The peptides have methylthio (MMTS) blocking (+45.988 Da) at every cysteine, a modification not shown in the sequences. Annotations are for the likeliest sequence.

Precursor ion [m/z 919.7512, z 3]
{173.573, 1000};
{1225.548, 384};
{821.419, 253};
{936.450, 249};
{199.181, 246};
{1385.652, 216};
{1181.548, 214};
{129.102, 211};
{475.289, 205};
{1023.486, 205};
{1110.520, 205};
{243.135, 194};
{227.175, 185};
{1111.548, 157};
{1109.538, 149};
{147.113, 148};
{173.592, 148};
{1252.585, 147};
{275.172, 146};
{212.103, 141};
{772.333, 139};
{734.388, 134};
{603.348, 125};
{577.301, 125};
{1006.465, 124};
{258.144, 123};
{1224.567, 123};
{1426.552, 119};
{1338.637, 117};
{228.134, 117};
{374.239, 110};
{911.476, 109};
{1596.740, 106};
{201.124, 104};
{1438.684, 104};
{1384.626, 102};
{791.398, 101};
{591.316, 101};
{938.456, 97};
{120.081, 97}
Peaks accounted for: 147.113 -> y1 +K | 275.172 -> y2 +Q | 374.239 -> y3 +V | 475.289 -> y4 +T | 603.348 -> y5 +Q | 734.388 -> y6 +M | 821.419 -> y7 +S | 936.450 -> y8 +N(+0.98) | 1023.486 -> y9 +S | 1110.520 -> y10 +S | 1225.548 -> y11 +D | 1338.637 -> y12 +L | 227.175 -> b2 +LL | 772.333 -> b7 | 129.102 -> y1-H2O | 258.144 -> y2-NH3 | 1006.465 -> y9-NH3 | 199.181 -> a2 | 201.124 -> internal SL | 228.134 -> internal LN | 243.135 -> internal LE | 120.081 -> immonium F
Peptide matches: {"LLEDGEDFSLNDALDSSN(+0.98)SMQTVQK": 0.99}
Elemental formula: C114H181N29O48S
Matched intensity: 54%
Backbone bonds with an ion: 14 of 24
Protein match: Keratin, type I cytoskeletal 18 (Krt18, P05784)
Position in protein: 376-400
Neutral mass: 2756.232 Da
Order not shown by the fragments: E3-D7, F8-A13

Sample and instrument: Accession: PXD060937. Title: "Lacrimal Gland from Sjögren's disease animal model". Sample from Mus musculus. Enzymatic digestion was performed using trypsin. Acquisition details: instrument Orbitrap Fusion ETD, fragmentation HCD.